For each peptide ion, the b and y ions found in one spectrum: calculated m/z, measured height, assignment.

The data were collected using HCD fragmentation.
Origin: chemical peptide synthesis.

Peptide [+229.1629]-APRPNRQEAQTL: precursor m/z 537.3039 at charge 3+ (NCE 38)
132.102 = 68.4 = y1
233.150 = 100.0 = y2
277.684 = 89.5 = b3++
301.207 = 63.1 = b1
383.232 = 13.2 = b5++
461.283 = 26.3 = b6++
525.312 = 10.5 = b7++
528.775 = 5.3 = y9++
589.833 = 26.3 = b8++
625.352 = 81.6 = b9++
655.352 = 21.0 = y11++
689.381 = 31.6 = b10++
739.905 = 5.3 = b11++
1056.543 = 26.3 = y9

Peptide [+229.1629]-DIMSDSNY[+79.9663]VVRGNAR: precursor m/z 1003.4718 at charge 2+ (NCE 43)
175.119 = 12.0 = y1
246.156 = 4.0 = y2
345.197 = 100.0 = b1
360.199 = 4.0 = y3
417.220 = 21.0 = y4
458.281 = 29.0 = b2
589.322 = 15.0 = b3
608.285 = 2.0 = y10++
676.354 = 4.0 = b4
791.381 = 19.0 = b5
878.413 = 3.0 = b6
992.456 = 7.0 = b7
1215.563 = 2.0 = y10

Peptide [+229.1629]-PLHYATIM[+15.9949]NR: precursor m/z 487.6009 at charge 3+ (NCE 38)
175.119 = 8.0 = y1
289.187 = 45.0 = b3++
327.223 = 2.0 = b1
370.718 = 13.0 = b4++
406.237 = 8.0 = b5++
436.197 = 5.0 = y3
440.307 = 100.0 = b2
456.761 = 3.0 = b6++
549.281 = 3.0 = y4
577.366 = 46.0 = b3
650.329 = 9.0 = y5
721.366 = 9.0 = y6
740.429 = 1.0 = b4
884.429 = 3.0 = y7

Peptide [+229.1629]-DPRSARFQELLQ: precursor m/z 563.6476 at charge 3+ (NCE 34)
147.076 = 7.0 = y1
260.160 = 3.0 = y2
345.197 = 100.0 = b1
658.849 = 1.0 = b9++
672.873 = 79.0 = y11++
715.391 = 1.0 = b10++
1091.584 = 1.0 = y9

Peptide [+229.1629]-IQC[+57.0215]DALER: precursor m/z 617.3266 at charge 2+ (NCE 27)
175.119 = 85.0 = y1
304.162 = 3.0 = y2
343.254 = 31.0 = b1
471.313 = 8.0 = b2
488.283 = 100.0 = y4
631.344 = 4.0 = b3
746.370 = 75.0 = b4
763.340 = 5.0 = y6
817.408 = 17.0 = b5
891.399 = 19.0 = y7
930.492 = 15.0 = b6
1059.534 = 40.0 = b7

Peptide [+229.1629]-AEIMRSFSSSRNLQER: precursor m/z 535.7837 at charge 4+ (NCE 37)
175.119 = 100.0 = y1
301.207 = 18.8 = b1
304.162 = 12.5 = y2
415.741 = 25.0 = b5++
430.250 = 75.0 = b2
432.220 = 31.2 = y3
459.257 = 6.2 = b6++
494.596 = 25.0 = b11+++
495.260 = 18.8 = y8++
532.610 = 18.8 = b12+++
532.792 = 12.5 = b7++
533.267 = 12.5 = y13+++
538.776 = 37.5 = y9++
543.334 = 62.5 = b3
545.304 = 31.2 = y4
570.305 = 12.5 = b13+++
570.962 = 56.2 = y14+++
576.308 = 25.0 = b8++
612.310 = 31.2 = y10++
612.991 = 31.2 = b14+++
613.976 = 12.5 = y15+++
619.824 = 25.0 = b9++
655.826 = 81.2 = y11++
656.005 = 50.0 = b15+++
659.347 = 37.5 = y5
663.340 = 37.5 = b10++
674.374 = 18.8 = b4
733.877 = 6.2 = y12++
798.412 = 12.5 = b12++

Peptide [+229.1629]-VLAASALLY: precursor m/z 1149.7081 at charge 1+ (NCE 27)
329.239 = 8.0 = b1
442.323 = 11.0 = b2
513.360 = 18.0 = b3
584.397 = 24.0 = b4
671.429 = 24.0 = b5
742.466 = 49.0 = b6
855.550 = 100.0 = b7
968.634 = 83.0 = b8

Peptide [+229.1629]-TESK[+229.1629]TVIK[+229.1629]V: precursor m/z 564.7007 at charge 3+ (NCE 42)
118.086 = 2.0 = y1
331.218 = 36.0 = b1
452.779 = 18.0 = b4++
460.260 = 52.0 = b2
475.344 = 85.0 = y2
503.303 = 57.0 = b5++
547.292 = 17.0 = b3
552.837 = 100.0 = b6++
573.405 = 8.0 = y6++
588.428 = 64.0 = y3
609.379 = 51.0 = b7++
616.921 = 44.0 = y7++
681.442 = 24.0 = y8++
687.497 = 27.0 = y4
788.544 = 28.0 = y5
904.550 = 8.0 = b4
1005.598 = 10.0 = b5
1104.667 = 14.0 = b6
1217.751 = 6.0 = b7

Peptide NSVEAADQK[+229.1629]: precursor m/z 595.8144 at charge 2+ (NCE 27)
202.082 = 34.0 = b2
301.151 = 71.0 = b3
376.276 = 57.0 = y1
381.221 = 6.0 = y5++
430.193 = 35.0 = b4
445.743 = 10.0 = y6++
495.277 = 23.0 = y7++
501.230 = 20.0 = b5
504.334 = 54.0 = y2
538.793 = 5.0 = y8++
572.267 = 16.0 = b6
619.361 = 90.0 = y3
687.294 = 8.0 = b7
690.398 = 98.0 = y4
761.435 = 92.0 = y5
890.478 = 100.0 = y6
989.547 = 10.0 = y7